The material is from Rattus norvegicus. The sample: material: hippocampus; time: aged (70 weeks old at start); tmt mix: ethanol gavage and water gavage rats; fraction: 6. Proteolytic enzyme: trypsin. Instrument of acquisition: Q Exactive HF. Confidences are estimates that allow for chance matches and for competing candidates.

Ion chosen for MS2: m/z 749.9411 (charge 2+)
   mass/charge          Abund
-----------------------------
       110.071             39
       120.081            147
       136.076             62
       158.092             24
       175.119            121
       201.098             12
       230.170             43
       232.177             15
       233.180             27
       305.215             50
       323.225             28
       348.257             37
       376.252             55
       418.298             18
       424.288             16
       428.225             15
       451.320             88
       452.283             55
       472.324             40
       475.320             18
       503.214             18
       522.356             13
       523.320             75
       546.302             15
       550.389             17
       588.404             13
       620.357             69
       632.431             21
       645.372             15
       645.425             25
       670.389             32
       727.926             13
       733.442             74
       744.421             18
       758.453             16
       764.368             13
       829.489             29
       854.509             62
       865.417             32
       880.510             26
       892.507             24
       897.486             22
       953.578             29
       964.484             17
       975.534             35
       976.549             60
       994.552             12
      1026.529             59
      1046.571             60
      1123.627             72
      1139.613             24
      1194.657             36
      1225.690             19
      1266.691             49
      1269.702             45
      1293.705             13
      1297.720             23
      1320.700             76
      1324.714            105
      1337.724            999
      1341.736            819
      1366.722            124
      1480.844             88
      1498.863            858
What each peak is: 120.08 immonium F, 158.09 y1-NH3, 175.12 y1, 305.22 whole tag, 348.26 a1, 376.25 b1, 428.23 y4-NH3, 523.32 b2, 546.30 y5, 645.37 y6, 670.39 b3, 758.45 y7, 829.49 y8, 854.51 b5, 953.58 b6, 976.55 y9, 1123.63 y10, 1225.69 b9, 1498.86 p
Putative peptide: [+304.2071]-AFFALVTNGVR (very high, 99%)
PTMs: a TMTpro tag on the N-terminus; Mass error: +3.2 ppm; Intensity explained: 33%; Bond coverage: 8 of 10; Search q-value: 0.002; Source protein: 5'-AMP-activated protein kinase subunit gamma-1 (Prkag1, P80385); Location: 59-69; Protein's organism: Rattus norvegicus; Residues whose order the peaks leave open: T7-G9